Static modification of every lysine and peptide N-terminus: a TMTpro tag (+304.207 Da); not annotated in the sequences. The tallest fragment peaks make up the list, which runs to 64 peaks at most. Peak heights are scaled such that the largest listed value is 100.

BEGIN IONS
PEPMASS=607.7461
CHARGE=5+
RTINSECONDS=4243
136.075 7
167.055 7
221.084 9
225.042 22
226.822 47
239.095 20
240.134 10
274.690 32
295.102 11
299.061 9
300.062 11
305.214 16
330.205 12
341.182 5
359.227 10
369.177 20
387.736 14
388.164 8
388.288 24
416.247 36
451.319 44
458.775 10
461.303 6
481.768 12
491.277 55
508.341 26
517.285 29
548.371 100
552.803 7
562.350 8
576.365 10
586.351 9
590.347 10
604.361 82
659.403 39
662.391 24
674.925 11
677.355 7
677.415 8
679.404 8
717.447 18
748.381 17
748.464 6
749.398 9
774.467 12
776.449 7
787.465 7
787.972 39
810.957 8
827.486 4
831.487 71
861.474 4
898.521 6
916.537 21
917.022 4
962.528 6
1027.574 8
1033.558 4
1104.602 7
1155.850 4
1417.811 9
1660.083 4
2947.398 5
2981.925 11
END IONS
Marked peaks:
451.319  y1 +K
548.371  y2 +P
274.690  y2++
677.415  y3 +Q(+0.98)
916.537  y6 +PAA
458.775  y6++
674.925  y7++ +K
787.972  y9++ +PE
491.277  b2 +GE
604.361  b3 +I
717.447  b4 +L
774.467  b5 +G
831.487  b6 +G
962.528  b7 +M
1033.558  b8 +A
1104.602  b9 +A
659.403  y3-H2O
586.351  b3-H2O
576.365  a3
240.134  internal PAA
369.177  internal PAAQ(+0.98)
562.350  internal EK
787.465  internal QPEK
305.214  intact tag
Candidate peptides:
- GEILGGMAAVEQPEKPAAQ(+0.98)PK | confident
Mods: deamidation on Q19
Elemental formula: C116[13C]21H227N27[15N]6O40S
Intensity explained: 57%
Cleavages seen: 14 of 20
Precursor neutral mass: 3033.694 Da
Order taken from the database: G1-E2, V10-Q12, P13-E14, P16-A18

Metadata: Protein cleavage by trypsin. MS instrument: Orbitrap Fusion Lumos.